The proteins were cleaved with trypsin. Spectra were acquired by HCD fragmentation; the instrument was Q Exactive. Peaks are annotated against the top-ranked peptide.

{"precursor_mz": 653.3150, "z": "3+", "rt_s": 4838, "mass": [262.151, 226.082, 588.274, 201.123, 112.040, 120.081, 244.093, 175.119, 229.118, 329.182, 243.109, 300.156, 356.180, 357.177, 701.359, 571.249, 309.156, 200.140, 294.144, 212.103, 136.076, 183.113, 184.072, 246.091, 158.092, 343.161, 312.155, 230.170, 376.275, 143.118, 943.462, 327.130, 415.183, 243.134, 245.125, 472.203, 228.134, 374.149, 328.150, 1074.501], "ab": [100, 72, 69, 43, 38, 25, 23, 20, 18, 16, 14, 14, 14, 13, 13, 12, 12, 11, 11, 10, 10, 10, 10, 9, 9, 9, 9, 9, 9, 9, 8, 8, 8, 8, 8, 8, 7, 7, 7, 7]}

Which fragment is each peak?
175.119	y1
262.151	y2
588.274	y5
701.359	y6
943.462	y8
1074.501	y9
244.093	b2
357.177	b3
472.203	b4
158.092	y1-NH3
245.125	y2-NH3
571.249	y5-NH3
226.082	b2-H2O
329.182	a3
200.140	internal NI-CO
201.123	internal ID-CO
212.103	internal PN
228.134	internal NI
229.118	internal ID
243.109	internal NQ
243.134	internal IE
246.091	internal MN
300.156	internal IEG
327.130	internal PND
343.161	internal NID
374.149	internal MNQ
415.183	internal DIEG

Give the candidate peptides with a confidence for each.
[Acetyl]-SNIDIEGIMNQLPNDSR, almost certain